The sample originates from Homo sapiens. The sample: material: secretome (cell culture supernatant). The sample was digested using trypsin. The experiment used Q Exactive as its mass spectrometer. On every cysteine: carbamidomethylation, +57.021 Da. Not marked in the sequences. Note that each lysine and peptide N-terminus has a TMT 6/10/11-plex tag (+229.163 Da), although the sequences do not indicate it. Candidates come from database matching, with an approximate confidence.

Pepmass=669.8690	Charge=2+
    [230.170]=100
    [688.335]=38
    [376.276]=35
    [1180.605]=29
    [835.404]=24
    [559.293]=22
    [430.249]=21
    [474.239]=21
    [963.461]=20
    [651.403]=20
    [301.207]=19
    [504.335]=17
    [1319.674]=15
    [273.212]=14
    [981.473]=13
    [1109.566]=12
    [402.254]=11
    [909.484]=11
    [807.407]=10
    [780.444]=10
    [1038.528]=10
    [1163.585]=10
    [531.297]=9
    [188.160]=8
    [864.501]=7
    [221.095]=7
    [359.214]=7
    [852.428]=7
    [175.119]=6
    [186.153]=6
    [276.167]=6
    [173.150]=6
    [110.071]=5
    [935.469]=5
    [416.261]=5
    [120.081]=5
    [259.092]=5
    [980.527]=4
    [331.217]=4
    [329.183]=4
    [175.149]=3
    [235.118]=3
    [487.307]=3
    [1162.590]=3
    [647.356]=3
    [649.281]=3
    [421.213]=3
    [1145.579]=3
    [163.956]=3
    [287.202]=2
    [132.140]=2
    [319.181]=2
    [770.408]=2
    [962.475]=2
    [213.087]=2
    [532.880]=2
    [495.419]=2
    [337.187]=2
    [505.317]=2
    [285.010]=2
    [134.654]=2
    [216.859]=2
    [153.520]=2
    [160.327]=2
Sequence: AEEEFQK
Conf.: 99%
Other contenders: none in contention
PTMs: only the fixed ones
Theoretical neutral mass: 1337.7233 Da
Error: +0.1 ppm
Cleavages seen: 6 of 6
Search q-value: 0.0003
Residues whose order the peaks leave open: none
Interpreted peaks: 230.170: whole tag, 688.335: b4, 376.276: y1, 835.404: b5, 559.293: b3, 430.249: b2, 963.461: b6, 651.403: y3, 301.207: b1, 504.335: y2, 273.212: a1, 402.254: a2, 909.484: y5, 807.407: a5, 780.444: y4, 1038.528: y6, 531.297: a3, 935.469: a6, 120.081: F immonium, 259.092: internal-EE, 487.307: y2-NH3